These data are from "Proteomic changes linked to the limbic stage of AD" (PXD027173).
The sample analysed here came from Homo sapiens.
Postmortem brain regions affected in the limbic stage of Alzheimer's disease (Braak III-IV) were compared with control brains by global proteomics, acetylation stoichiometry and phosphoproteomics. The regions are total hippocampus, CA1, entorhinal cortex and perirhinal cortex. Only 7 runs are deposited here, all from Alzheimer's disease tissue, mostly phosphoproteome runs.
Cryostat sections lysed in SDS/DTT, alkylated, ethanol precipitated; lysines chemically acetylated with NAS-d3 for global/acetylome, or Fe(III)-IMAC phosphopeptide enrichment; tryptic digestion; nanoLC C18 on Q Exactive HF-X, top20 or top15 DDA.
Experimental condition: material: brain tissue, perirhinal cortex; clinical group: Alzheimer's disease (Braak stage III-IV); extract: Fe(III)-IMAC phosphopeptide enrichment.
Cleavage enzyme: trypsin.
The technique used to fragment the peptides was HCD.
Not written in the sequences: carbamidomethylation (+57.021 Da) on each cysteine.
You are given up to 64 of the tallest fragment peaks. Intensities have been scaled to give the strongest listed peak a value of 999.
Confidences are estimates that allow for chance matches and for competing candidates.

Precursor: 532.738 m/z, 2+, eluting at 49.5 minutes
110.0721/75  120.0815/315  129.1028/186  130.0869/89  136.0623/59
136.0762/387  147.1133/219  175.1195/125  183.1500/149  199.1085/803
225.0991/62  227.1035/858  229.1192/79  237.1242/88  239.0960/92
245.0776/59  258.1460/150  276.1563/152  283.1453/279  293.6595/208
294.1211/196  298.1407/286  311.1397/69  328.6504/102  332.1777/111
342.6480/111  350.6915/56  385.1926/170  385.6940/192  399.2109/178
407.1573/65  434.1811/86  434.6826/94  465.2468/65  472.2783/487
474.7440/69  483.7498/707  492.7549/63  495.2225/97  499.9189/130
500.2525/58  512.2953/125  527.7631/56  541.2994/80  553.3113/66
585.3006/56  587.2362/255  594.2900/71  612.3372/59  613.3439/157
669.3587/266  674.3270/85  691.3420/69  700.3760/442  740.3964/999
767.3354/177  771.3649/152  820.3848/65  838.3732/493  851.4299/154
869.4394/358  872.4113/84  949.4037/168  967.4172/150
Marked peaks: 147.11 is y1 +K | 276.16 is y2 +E | 472.28 is y4 +PV | 767.34 is y7 +GAS[Phospho] | 838.37 is y8 +A | 967.42 is y9 +E | 227.10 is b2 +PE | 298.14 is b3 +A | 129.10 is y1-H2O | 130.09 is y1-NH3 | 258.15 is y2-H2O | 541.30 is y5-H3PO4 | 311.14 is y5-H2O^2 | 612.34 is y6-H3PO4 | 669.36 is y7-H3PO4 | 740.40 is y8-H3PO4 | 869.44 is y9-H3PO4 | 949.40 is y9-H2O | 495.22 is b6-H3PO4 | 691.34 is b8-H3PO4 | 820.38 is b9-H3PO4 | 199.11 is a2 | 483.75 is p-H3PO4^2 | 229.12 is internal VE
Assignment: PEAGAS[Phospho]PVEK
How sure: very strong
Modified residues: phosphorylation on S6
Theoretical neutral mass: 1063.4587 Da
Share of listed intensity explained: 57%
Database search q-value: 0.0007
Protein: Myristoylated alanine-rich C-kinase substrate (MARCKS, P29966)
Protein positions: 96-105
Organism: Homo sapiens
Residues whose order the peaks leave open: G4-S6, P7-V8